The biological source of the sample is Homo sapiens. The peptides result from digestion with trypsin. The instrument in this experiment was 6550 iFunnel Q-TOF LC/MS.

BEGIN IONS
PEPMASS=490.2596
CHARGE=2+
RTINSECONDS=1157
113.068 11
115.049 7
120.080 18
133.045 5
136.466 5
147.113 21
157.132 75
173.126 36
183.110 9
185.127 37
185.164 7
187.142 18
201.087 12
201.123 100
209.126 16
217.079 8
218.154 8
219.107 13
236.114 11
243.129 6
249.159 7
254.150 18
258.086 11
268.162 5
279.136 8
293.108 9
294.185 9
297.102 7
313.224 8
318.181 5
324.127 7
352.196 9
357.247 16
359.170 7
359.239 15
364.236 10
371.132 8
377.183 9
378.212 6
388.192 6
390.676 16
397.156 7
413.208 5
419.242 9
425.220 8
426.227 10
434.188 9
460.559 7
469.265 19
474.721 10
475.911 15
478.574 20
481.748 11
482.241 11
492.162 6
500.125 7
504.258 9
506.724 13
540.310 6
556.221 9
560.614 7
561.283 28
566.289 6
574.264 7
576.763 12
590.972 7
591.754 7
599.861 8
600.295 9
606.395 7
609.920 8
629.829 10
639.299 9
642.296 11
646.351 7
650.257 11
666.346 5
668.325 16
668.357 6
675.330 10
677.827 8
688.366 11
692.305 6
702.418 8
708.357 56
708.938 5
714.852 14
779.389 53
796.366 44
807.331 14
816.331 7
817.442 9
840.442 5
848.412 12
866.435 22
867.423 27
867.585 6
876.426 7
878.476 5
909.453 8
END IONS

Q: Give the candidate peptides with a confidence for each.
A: LSAFVDEAK [very strong]

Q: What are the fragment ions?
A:
ion	m/z
y1	147.113
y2	218.154
y5	561.283
y6	708.357
y7	779.389
y8	866.435
b2	201.123
y8-H2O	848.412
b2-H2O	183.110
b3-H2O	254.150
a2	173.126
precursor-NH3++	481.748
internal AFV	318.181
imm. F	120.080

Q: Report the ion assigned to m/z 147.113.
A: The peak at m/z 147.113 belongs to y1, i.e. the last residue (K), charge 1+.

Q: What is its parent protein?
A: APOBEC1 complementation factor (A1CF, Q9NQ94), residues 503 to 511.

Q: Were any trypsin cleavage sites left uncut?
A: No missed cleavages.

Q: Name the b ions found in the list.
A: b2.